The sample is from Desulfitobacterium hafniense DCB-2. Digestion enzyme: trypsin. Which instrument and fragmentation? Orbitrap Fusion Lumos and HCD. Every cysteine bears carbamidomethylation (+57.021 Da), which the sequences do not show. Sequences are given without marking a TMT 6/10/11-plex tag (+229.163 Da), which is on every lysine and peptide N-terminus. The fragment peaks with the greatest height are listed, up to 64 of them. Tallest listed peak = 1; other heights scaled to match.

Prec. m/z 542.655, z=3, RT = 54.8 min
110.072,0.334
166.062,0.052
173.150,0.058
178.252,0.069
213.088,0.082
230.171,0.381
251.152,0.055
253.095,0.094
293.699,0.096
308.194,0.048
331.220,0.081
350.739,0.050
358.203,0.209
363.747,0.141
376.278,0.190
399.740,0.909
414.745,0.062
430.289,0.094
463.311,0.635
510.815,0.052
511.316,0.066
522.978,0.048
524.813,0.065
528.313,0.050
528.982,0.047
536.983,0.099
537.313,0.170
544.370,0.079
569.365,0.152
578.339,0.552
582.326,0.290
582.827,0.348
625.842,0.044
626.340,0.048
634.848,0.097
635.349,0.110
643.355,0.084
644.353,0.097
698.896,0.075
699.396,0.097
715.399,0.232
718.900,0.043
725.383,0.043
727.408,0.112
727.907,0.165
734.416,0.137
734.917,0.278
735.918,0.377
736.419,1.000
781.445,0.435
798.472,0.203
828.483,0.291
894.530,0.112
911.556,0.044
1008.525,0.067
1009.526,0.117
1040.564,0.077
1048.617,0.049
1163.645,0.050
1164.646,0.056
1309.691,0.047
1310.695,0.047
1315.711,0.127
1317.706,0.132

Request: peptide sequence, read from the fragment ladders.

Charge 3+ and m/z 542.655 put the neutral mass of the precursor at 1624.943 Da.

y fragments, read from the C-terminus, starting with one water and one proton (19.018):
y1 376.278: +357.260 = K(+229.16)
y2 463.311: +87.033 = S
y3 578.339: +115.028 = D
y4 715.399: +137.060 = H
y5 828.483: +113.084 = L/I
y7 1040.564: +212.081 = tentatively D + P, order unknown
Beyond the last y ion, up to the whole peptide (MH+): 585.39 = an unresolved gap

b series, reading in from the N-terminus, initial value a proton (1.007):
b1 331.220: +330.213 = T with the terminal +229.16
b2 430.289: +99.069 = V
b ion 798.472: +368.183 = an unresolved gap
b ion 911.556: +113.084 = L/I
b ion 1048.617: +137.061 = H
b ion 1163.645: +115.028 = D
Step from the final b ion to the whole peptide (MH+ - H2O): 444.29 = tentatively K(+229.16) + S, order unknown

b 430.289 plus y 1040.564 differs from the neutral mass plus two protons by 156.10 = R

So far the sequence reads TVR{212.081}LHDSK, with masses in place of the unread parts. Leu and Ile weigh the same, so both are written L.

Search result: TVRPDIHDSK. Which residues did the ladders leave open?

- PD: calculated 212.080, observed 212.081
The whole peptide comes to 1624.930 Da, against 1624.943 measured.

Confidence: confident
Explained peaks: 399.740 = b5++; 463.311 = y2; 578.339 = y3; 781.445 = b5-NH3; 230.171 = intact tag; 582.827 = b8++ 13C; 110.072 = imm(H); 828.483 = y5; 582.326 = b8++; 715.399 = y4; 358.203 = y4++; 798.472 = b5; 376.278 = y1; 537.313 = p-NH3+++ 13C; 569.365 = b3-NH3; 894.530 = b6-NH3; 536.983 = p-NH3+++; 293.699 = b3++; 253.095 = internal HD; 430.289 = b2; 213.088 = internal PD; 331.220 = b1; 1040.564 = y7; 524.813 = b7++; 414.745 = y5++; 1164.646 = b8 13C; 251.152 = internal IH; 1163.645 = b8; 1048.617 = b7; 626.340 = b9++ 13C; 911.556 = b6; 625.842 = b9++